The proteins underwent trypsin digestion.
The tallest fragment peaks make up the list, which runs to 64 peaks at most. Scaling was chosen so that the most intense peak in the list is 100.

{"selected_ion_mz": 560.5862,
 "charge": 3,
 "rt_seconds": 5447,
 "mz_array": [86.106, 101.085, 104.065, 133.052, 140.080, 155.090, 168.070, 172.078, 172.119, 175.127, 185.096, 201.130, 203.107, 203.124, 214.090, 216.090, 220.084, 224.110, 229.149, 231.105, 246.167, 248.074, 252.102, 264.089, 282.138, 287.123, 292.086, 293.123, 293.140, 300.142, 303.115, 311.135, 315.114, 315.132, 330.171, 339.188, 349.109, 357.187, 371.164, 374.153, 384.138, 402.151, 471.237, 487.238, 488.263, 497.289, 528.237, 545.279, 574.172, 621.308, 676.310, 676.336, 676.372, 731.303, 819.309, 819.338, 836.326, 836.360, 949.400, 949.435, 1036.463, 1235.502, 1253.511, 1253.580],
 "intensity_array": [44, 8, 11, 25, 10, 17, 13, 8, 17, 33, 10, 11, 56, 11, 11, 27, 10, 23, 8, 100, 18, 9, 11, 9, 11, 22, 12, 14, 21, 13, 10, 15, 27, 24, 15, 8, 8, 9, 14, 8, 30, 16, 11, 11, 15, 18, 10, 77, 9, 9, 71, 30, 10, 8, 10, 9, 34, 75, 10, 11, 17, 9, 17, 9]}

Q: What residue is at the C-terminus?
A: Residue: arginine (R).

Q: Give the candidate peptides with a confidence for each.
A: TEVPGC[+57.0215]SLC[+57.0215]MGNQAR (99%)

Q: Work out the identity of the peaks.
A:
545.279: y5+
836.360: y7+
676.310: y6+
203.107: a2+
315.114: int. PGC[+57.0215]
1036.463: y9+
1253.511: y11+
488.263: y4+
330.171: b3+
471.237: y4-NH3+
949.435: y8+
819.309: y7-NH3+
1235.502: y11-H2O+
357.187: y3-NH3+
731.303: b7+

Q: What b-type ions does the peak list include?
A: b3 and b7.

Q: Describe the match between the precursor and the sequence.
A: That is an error of +8.5 ppm, since the calculated m/z is 560.5815.

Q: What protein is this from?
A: Aconitate hydratase B (acnB, P56418, Helicobacter pylori), residues 761 to 775.

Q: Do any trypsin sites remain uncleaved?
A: There are none.